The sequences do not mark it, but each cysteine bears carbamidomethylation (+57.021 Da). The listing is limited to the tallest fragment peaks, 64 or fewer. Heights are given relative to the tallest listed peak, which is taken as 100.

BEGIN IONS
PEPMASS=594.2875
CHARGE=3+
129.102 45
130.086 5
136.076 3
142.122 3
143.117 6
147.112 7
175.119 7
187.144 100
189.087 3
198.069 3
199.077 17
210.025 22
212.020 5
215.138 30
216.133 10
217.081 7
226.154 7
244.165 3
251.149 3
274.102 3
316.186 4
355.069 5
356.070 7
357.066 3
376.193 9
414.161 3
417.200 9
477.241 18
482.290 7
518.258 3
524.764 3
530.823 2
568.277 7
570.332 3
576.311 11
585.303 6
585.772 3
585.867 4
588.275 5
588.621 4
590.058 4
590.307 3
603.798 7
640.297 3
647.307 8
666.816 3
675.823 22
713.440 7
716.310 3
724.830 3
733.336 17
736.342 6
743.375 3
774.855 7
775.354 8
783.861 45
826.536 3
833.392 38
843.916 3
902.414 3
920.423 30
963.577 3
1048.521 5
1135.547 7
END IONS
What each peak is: y1 at 175.12, y4 at 376.19, y5 at 477.24, y6 at 576.31, y7 at 736.34, y8 at 833.39, y8++ at 417.20, y9 at 920.42, y10 at 1048.52, y10++ at 524.76, y11 at 1135.55, y11++ at 568.28, y12++ at 603.80, y13++ at 647.31, y14++ at 675.82, y16++ at 783.86, b2 at 215.14, b3 at 316.19, b8 at 733.34, b16++ at 775.35, y9-H2O at 902.41, y14-H2O++ at 666.82, y15-NH3++ at 724.83, y16-H2O++ at 774.86, a2 at 187.14, internal-TD-CO at 189.09, internal-SK at 216.13, internal-TD at 217.08, internal-TDG at 274.10
Candidate peptides:
#1 TLTDGSASKSPCVTGSGR, probability 0.99
Formula: C70H121N23O29S
Theoretical neutral mass: 1779.8421 Da
Precursor error: -0.8 ppm
Explained intensity: 67%
Cleavages seen: 15 of 17
From protein: Little elongation complex subunit 1 (Ice1, E9Q286)
Protein positions: 557-574
Taxon: Mus musculus
Order not fixed by the main ion series: T1-L2, G15-S16

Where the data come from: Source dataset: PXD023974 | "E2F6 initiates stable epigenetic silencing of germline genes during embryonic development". Source species: Mus musculus. Sample conditions: strain: E14TG2a embryonic stem cells; material: nuclear extract; genotype: 3xHA-E2F6 expressing; treatment: anti-HA immunoprecipitation. Note that the instrument was Q Exactive Plus.